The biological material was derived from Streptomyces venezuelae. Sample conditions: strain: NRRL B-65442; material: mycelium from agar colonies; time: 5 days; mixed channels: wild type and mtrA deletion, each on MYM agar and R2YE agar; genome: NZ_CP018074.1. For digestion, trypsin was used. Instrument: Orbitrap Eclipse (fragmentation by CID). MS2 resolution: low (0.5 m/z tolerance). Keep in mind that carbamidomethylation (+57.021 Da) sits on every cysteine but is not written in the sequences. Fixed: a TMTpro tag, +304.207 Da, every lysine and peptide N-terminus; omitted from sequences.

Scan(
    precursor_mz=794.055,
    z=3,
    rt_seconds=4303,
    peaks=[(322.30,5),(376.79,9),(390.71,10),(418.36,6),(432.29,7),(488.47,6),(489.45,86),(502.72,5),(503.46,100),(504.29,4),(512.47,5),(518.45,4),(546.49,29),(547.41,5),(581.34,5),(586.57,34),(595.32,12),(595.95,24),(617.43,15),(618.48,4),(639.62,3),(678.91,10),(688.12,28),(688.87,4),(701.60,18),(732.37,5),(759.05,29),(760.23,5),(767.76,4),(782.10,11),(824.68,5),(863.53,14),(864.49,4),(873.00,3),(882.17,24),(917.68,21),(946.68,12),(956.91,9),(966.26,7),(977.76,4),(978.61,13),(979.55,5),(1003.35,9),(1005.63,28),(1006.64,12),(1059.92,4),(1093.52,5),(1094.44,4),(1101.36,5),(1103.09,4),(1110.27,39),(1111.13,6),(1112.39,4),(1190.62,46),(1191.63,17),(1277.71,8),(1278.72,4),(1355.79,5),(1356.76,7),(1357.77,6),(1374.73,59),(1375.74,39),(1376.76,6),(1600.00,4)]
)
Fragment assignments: no ion series assigned
Putative peptide: unknown